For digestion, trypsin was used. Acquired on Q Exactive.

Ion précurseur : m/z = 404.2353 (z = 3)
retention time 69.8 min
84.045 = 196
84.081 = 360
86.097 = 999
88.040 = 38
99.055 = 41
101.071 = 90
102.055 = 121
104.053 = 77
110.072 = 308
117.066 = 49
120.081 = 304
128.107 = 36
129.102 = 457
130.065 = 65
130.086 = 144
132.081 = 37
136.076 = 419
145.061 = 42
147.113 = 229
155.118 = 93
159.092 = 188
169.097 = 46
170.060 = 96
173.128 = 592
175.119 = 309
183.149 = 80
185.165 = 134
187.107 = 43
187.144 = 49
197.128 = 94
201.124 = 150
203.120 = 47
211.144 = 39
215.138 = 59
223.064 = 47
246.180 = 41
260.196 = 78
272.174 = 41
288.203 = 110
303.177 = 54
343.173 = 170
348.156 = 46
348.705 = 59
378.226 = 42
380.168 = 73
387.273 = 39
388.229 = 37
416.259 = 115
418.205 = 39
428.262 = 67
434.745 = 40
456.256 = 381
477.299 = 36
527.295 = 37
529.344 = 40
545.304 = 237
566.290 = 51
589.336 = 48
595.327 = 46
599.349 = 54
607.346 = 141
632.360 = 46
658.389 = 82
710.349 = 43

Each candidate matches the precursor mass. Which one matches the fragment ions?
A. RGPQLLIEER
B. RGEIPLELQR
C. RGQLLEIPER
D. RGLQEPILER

B

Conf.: very high
Assigned peaks: immonium E-H2O 84.045, immonium L/I 86.097, b(2)-NH3^2 99.055, immonium Q 101.071, immonium E 102.055, y(1) 175.119, y(2) 303.177, b(3) 343.173, y(6)^2 378.226, y(3) 416.259, a(4) 428.262, b(4) 456.256, y(4)-H2O 527.295, y(4) 545.304, y(5) 658.389